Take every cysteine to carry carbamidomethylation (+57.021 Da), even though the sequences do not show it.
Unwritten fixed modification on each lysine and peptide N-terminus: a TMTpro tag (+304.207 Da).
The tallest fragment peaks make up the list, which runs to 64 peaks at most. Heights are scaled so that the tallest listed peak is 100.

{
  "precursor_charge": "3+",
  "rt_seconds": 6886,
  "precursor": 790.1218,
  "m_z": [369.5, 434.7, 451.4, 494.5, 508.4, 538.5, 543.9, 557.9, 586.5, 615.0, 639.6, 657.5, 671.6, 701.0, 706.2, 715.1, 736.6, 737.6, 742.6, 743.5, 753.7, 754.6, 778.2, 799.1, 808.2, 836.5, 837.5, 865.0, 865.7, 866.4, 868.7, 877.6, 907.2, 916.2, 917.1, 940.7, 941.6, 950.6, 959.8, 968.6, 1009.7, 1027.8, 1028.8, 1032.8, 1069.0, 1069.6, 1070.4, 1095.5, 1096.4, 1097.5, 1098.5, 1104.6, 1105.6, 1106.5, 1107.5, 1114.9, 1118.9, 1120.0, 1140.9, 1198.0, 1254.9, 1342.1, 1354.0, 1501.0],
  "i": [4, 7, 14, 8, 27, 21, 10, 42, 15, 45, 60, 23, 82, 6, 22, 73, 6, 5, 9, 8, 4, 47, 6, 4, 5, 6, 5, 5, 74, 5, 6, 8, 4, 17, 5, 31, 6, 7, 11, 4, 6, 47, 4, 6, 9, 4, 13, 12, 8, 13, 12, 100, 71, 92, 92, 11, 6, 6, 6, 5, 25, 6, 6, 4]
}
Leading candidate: KMFVGGLSWDTSK (confidence 0.99)
Modifications: only the fixed ones; Theoretical neutral mass: 2367.3442 Da; Bond coverage: 12 of 12; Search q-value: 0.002; Protein match: Heterogeneous nuclear ribonucleoprotein A/B (HNRNPAB, Q99729); Residues: 70-82; Protein's organism: Homo sapiens; Observed mass: 2367.344 Da; Termini: one end was not made by the enzyme; Stretches of unproven order: none
Peak identities: b1 2+ 369.5, y1 451.4, b3 2+ 508.4, y2 538.5, b4 2+ 557.9, b5 2+ 586.5, b6 2+ 615.0, y3 639.6, b7 2+ 671.6, b8-H2O 2+ 706.2, b8 2+ 715.1, y4-H2O 736.6, y4 754.6, b9-H2O 2+ 799.1, b10 2+ 865.7, b2 868.7, b11-H2O 2+ 907.2, b11 2+ 916.2, y5 940.7, y5 isotope 941.6, b12-H2O 2+ 950.6, b12 2+ 959.8, y6-H2O 1009.7, y6 1027.8, y6 isotope 1028.8, b4 1114.9, y7 1140.9, y9 1254.9, b7 1342.1, y11 1501.0

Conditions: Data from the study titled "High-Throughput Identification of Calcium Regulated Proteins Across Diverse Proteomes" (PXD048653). The biological material was derived from Homo sapiens. Recorded for this sample: strain: HEK293T; material: cell lysate, soluble fraction after heating; treatment: thermal gradient 42-62 °C (PISA). Proteolytic enzyme: trypsin. The measurements used Orbitrap Eclipse as the mass spectrometer and CID for fragmentation. Expect fragment mass errors of up to 0.5 m/z.